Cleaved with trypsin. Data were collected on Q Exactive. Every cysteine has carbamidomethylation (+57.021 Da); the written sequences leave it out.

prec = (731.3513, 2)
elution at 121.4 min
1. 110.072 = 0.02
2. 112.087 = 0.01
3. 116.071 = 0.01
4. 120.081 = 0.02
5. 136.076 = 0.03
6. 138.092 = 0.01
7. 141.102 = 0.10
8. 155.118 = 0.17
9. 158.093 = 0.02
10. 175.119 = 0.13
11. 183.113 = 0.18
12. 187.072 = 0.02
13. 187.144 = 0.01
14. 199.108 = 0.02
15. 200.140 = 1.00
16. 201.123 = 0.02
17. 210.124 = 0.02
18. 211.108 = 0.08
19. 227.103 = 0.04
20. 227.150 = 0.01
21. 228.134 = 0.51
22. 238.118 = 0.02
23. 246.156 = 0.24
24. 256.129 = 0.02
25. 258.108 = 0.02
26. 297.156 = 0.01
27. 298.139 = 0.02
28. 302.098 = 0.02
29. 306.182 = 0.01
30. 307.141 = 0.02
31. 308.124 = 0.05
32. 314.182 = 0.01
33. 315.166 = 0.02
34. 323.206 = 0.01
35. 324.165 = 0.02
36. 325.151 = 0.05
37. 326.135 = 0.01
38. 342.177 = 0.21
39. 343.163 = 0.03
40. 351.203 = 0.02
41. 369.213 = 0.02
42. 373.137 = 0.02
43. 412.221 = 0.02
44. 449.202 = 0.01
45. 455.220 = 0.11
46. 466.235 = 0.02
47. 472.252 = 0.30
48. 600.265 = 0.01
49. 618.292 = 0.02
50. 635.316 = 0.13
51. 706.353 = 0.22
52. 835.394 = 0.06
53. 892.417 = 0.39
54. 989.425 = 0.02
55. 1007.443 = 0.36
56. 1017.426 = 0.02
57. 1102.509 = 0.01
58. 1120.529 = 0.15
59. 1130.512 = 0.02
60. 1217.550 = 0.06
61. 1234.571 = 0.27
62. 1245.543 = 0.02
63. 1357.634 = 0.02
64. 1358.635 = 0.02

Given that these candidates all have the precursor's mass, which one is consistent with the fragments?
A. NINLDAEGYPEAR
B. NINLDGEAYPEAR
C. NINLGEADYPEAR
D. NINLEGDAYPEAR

Choose B, NINLDGEAYPEAR. In terms of matched b and y ions, the counts are 10 for A, 12 for B, 9 for C and 10 for D.

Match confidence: 0.99
Interpreted peaks: [(112.087, "imm(R-NH3)"), (136.076, "imm(Y)"), (158.093, "y1-NH3"), (175.119, "y1"), (187.072, "int GE"), (199.108, "int PE-CO"), (200.140, "a2"), (210.124, "b2-H2O"), (211.108, "b2-NH3"), (227.103, "int PE"), (228.134, "b2"), (246.156, "y2"), (258.108, "int GEA"), (298.139, "int PEA"), (302.098, "int DGE"), (314.182, "a3"), (324.165, "b3-H2O"), (325.151, "b3-NH3"), (342.177, "b3"), (343.163, "int NLD"), (373.137, "int DGEA"), (455.220, "y4-NH3"), (472.252, "y4"), (618.292, "y5-NH3"), (635.316, "y5"), (706.353, "y6"), (835.394, "y7"), (892.417, "y8"), (989.425, "y9-H2O"), (1007.443, "y9"), (1102.509, "y10-H2O"), (1120.529, "y10"), (1217.550, "y11-NH3"), (1234.571, "y11")]